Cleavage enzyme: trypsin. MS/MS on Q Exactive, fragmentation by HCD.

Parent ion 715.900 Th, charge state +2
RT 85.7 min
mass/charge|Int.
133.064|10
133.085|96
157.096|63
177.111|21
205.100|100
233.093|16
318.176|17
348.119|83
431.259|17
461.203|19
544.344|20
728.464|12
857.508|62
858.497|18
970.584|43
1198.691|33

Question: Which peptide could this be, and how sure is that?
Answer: TMDLLEALLLGNK
Probability correct: 99%

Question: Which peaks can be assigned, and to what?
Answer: 205.100 [a2], 233.093 [b2], 318.176 [y3], 348.119 [b3], 431.259 [y4], 461.203 [b4], 544.344 [y5], 728.464 [y7], 857.508 [y8], 970.584 [y9], 1198.691 [y11]